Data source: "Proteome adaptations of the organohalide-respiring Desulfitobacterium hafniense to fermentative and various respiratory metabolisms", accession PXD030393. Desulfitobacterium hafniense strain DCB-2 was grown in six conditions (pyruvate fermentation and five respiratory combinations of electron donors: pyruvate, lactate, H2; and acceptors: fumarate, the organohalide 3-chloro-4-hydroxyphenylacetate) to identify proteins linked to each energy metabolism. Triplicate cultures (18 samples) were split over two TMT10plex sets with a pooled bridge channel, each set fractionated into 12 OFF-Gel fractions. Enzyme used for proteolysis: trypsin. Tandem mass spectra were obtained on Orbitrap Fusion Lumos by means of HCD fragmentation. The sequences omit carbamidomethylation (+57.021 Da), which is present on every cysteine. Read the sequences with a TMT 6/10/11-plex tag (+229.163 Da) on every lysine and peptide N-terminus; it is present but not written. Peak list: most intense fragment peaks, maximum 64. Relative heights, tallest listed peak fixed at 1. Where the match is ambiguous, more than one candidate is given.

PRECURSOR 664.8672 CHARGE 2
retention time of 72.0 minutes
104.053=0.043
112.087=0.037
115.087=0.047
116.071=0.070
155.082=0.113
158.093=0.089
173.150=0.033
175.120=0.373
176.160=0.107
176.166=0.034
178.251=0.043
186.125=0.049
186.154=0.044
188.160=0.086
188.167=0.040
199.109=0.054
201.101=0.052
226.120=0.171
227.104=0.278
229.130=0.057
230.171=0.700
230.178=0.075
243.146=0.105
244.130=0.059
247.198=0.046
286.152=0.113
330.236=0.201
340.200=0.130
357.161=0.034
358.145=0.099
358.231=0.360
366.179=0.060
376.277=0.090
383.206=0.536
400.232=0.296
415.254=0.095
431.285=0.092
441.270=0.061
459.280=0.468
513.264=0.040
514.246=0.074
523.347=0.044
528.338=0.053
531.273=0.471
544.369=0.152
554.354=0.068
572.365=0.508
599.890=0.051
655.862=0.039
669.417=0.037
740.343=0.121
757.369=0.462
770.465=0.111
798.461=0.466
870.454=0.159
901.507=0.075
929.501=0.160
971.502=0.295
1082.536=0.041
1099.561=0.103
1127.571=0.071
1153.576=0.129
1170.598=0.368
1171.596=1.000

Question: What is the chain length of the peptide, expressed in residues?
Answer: A total of 10 residues.

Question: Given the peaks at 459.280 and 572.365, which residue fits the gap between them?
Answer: Gap of 113.085 observed, consistent with residue mass 113.084 for leucine or isoleucine (L/I).

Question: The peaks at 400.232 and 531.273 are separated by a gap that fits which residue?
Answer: Taking the difference yields 131.041, in agreement with methionine (M), residue mass 131.040.

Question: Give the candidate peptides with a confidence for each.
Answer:
1. QTLPEMPGAR (99%)

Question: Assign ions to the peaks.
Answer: 104.053: Imm-M, 112.087: Imm-R-NH3, 155.082: internal-PG, 158.093: y1-NH3, 175.120: y1, 199.109: internal-PE-CO, 226.120: internal-PGA, 227.104: internal-PE, 229.130: y2-NH3, 230.171: whole tag, 286.152: y3-NH3, 330.236: a1, 357.161: internal-MPGA, 358.145: internal-PEM, 358.231: b1, 383.206: y4-NH3, 400.232: y4, 431.285: a2, 441.270: b2-H2O, 459.280: b2, 514.246: y5-NH3, 531.273: y5, 544.369: a3, 554.354: b3-H2O, 572.365: b3, 655.862: parent-H2O 2+, 669.417: b4, 740.343: y7-NH3, 757.369: y7, 770.465: a5, 798.461: b5, 870.454: y8, 901.507: a6, 929.501: b6, 971.502: y9

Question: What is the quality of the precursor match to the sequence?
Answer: The error is +5.8 ppm relative to the theoretical m/z of 664.8633.